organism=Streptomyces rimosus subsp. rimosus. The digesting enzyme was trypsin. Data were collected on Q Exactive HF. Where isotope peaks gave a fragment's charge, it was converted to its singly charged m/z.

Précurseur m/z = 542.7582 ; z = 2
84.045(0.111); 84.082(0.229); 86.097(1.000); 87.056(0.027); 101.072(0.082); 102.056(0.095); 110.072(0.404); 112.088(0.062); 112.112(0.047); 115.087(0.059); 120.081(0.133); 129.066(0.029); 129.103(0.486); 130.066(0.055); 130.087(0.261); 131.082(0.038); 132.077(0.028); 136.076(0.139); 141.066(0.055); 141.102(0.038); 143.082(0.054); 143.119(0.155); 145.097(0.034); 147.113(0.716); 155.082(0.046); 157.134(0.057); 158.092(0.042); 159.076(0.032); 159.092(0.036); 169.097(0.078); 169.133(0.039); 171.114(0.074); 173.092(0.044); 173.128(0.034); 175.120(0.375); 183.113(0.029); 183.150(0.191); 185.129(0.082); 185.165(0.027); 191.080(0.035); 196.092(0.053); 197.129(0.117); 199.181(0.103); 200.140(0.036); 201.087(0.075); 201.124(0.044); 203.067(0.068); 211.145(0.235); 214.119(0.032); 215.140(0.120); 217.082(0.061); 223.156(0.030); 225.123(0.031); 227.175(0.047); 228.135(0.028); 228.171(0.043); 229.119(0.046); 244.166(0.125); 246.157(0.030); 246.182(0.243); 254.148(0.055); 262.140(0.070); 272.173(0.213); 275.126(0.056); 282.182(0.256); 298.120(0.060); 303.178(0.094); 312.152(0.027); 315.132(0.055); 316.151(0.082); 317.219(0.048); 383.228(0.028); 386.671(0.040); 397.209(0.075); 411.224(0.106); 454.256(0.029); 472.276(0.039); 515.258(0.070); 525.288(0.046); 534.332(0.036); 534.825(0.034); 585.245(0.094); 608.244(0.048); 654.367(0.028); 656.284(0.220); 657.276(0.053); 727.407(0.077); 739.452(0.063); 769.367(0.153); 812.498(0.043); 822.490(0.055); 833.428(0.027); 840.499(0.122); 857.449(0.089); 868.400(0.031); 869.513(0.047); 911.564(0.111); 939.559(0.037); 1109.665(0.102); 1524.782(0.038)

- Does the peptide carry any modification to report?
  Yes, the peptide is modified: carbamidomethylation on C7.

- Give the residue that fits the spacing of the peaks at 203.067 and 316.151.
  gap=113.084; residue=leucine or isoleucine (L/I); residue mass=113.084

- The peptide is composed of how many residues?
  9 residues long.

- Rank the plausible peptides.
  SDLLASC[Carbamidomethyl]YR
Estimated confidence: 0.98

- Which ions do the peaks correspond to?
  175.12 (y1), 585.25 (y4), 656.28 (y5), 769.37 (y6), 203.07 (b2), 316.15 (b3), 158.09 (y1-NH3), 411.22 (b4-H2O), 86.10 (imm. L/I), 112.09 (imm. R-NH3), 136.08 (imm. Y)

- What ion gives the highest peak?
  For m/z 86.097, the assignment is imm. L/I: the immonium ion of leucine or isoleucine.

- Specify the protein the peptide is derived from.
  O-acetyl-ADP-ribose deacetylase (ymdB, A0ABY3YW26), residues 98 to 106.

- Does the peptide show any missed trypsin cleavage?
  None present.